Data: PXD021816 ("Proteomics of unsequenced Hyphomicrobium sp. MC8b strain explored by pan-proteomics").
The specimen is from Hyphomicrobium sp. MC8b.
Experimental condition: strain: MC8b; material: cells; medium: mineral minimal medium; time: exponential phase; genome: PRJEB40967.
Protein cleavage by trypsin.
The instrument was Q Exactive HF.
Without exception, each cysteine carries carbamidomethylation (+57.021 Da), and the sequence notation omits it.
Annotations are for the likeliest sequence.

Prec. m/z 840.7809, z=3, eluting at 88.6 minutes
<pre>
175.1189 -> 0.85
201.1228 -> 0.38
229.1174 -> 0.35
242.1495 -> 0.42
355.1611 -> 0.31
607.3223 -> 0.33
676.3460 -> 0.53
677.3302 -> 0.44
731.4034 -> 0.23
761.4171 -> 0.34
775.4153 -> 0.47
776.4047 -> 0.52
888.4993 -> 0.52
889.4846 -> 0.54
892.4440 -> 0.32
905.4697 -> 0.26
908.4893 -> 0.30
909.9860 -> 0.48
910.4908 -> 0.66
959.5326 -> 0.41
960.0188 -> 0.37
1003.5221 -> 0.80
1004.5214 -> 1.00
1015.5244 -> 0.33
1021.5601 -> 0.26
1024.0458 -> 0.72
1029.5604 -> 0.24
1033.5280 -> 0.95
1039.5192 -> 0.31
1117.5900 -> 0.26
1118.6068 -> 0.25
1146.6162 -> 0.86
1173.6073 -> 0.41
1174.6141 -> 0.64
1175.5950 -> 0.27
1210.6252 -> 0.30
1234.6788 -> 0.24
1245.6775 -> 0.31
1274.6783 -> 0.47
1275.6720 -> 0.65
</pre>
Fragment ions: 175.1189 [y1]; 677.3302 [y5]; 776.4047 [y6]; 889.4846 [y7]; 1004.5214 [y8]; 1117.5900 [y9]; 1174.6141 [y10]; 1275.6720 [y11]; 242.1495 [b2]; 607.3223 [b5]; 1033.5280 [b9]; 1146.6162 [b10]; 1245.6775 [b11]; 1173.6073 [b21²⁺]; 1015.5244 [b9-H2O]; 201.1228 [VT internal]; 229.1174 [VE internal]
Candidate: LQVEHPVTELVTGIDLVEQ(+0.98)MIR
How sure: 70%
Runners-up: none close